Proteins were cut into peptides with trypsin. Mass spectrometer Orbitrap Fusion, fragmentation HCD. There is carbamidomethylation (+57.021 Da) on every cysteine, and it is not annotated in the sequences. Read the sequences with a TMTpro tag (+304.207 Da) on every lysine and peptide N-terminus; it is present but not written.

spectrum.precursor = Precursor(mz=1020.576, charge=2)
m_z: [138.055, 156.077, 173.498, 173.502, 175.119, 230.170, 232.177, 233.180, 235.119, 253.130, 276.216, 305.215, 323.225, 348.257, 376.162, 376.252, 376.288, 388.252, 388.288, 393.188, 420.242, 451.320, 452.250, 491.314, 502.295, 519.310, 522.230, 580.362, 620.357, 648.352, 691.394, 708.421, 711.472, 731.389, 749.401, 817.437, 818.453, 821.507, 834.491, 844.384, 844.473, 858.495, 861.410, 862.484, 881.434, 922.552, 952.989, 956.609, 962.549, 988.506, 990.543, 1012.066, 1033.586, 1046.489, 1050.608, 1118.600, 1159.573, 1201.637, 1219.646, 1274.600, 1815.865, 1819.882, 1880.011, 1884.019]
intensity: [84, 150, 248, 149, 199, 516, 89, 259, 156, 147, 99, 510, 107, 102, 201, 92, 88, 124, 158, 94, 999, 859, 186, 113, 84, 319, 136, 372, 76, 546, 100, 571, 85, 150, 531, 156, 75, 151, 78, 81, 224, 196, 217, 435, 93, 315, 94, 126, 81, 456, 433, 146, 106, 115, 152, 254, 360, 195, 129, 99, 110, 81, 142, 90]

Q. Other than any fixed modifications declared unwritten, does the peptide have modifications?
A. No modifications to list.

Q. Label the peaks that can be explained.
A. y1 +K (451.320); y2 +E (580.362); y3 +Q (708.421); y4 +I (821.507); y5 +T (922.552); y6 +Q (1050.608); b1 +D (420.242); b2 +V (519.310); b3 +E (648.352); b4 +T (749.401); b5 +L (862.484); b6 +Q (990.543); b7 +Q (1118.600); b8 +T (1219.646); y3-NH3 (691.394); y6-NH3 (1033.586); b4-H2O (731.389); b5-H2O (844.473); b8-H2O (1201.637); a2 (491.314); a3 (620.357); a5 (834.491); a6 (962.549); precursor-NH3 2+ (1012.066); cleaved tag (305.215)

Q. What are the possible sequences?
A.
- DVETLQQTIQEK (99%)

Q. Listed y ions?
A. y1, y2, y3, y4, y5 and y6.

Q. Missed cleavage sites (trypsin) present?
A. No, none.

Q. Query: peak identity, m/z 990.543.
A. At m/z 990.543: b6, corresponding to the first 6 residues (DVETLQ), charge 1+.